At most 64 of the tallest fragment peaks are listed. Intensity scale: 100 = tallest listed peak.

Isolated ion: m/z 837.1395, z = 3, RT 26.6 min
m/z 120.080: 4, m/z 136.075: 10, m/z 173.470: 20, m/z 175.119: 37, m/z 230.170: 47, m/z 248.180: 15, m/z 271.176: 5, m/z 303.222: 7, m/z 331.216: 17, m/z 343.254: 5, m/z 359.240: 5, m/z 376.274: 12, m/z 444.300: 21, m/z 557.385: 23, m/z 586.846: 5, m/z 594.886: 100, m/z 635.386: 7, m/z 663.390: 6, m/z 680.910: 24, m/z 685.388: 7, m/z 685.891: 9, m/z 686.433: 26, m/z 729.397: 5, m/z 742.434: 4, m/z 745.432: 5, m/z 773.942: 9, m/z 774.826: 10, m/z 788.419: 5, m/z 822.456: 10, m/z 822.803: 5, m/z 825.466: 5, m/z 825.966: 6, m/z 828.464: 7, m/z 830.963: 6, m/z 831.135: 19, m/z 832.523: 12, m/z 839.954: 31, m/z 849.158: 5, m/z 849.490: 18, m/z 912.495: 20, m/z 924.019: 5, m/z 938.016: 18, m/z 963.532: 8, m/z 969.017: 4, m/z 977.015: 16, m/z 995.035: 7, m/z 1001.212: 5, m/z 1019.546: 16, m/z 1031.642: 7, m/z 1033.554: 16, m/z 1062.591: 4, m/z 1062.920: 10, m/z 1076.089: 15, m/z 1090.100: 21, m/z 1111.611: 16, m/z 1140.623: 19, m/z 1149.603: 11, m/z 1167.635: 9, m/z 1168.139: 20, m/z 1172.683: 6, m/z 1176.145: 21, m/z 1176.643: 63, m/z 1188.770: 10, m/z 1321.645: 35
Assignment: (tmt)-TLIEYNGEGDK(tmt)PVYLAIR - 0.99
Calculated mass: 2508.3994 Da; Error: -1.1 ppm; Organism: Chaetomium thermophilum
Identified fragments:
  136.08 Y immonium
  175.12 y1
  230.17 tag ion
  271.18 y2-NH3
  303.22 a1
  331.22 b1
  359.24 y3
  444.30 b2
  557.39 b3
  594.89 y8++
  635.39 y5
  680.91 y10++
  686.43 b4
  745.43 y11++
  773.94 y12++
  822.46 y13-NH3++
  830.96 y13++
  831.14 p-H2O+++
  839.95 b11++
  849.49 b5
  912.50 y14++
  938.02 b13++
  963.53 b6
  977.02 y15++
  1019.55 b14++
  1033.55 y16++
  1076.09 b15++
  1090.10 y17++
  1111.61 b16++
  1149.60 b8
  1168.14 b17++
  1188.77 y8
  1321.65 b10

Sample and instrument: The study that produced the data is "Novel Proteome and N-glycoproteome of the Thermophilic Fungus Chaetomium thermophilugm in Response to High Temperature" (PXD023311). The sample derives from Thermochaetoides thermophila. Sample details: strain: CGMCC 3.17990; material: mycelium; medium: CCM medium; time: 3 days growth; temperature: 30, 50 and 55 °C mixed in one TMT set; fraction: 9. Proteolysis was carried out with trypsin. The fragmentation method was HCD, and the measurements were made on Q Exactive Plus.